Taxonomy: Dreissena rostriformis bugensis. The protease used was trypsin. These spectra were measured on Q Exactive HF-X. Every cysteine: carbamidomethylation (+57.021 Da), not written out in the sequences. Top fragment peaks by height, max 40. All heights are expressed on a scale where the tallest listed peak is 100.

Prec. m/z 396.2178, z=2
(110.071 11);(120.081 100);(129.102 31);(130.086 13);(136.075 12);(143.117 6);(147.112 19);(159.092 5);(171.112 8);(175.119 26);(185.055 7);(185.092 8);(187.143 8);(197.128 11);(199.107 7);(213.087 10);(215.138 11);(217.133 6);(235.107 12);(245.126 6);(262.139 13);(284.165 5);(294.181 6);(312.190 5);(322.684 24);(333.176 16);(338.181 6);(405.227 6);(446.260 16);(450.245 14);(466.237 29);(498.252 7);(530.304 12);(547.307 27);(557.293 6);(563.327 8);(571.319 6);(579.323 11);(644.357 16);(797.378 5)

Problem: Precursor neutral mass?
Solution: Neutral mass = 2 × (m/z − 1.00728) = 790.421 Da.

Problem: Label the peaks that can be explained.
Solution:
m/z 147.112: y1
m/z 262.139: y2
m/z 333.176: y3
m/z 446.260: y4
m/z 547.307: y5
m/z 644.357: y6
m/z 322.684: y6^2
m/z 245.126: b2
m/z 129.102: y1-H2O
m/z 130.086: y1-NH3
m/z 217.133: a2
m/z 171.112: int(PT-CO)
m/z 187.143: int(TL-CO)
m/z 197.128: int(TL-H2O)
m/z 199.107: int(PT)
m/z 215.138: int(TL)
m/z 294.181: int(PTL-H2O)
m/z 312.190: int(PTL)
m/z 498.252: int(PTLAD)
m/z 120.081: immonium F

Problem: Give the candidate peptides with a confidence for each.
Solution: FPTLADK
P(correct): 99%

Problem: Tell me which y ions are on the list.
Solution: y1, y2, y3, y4, y5 and y6.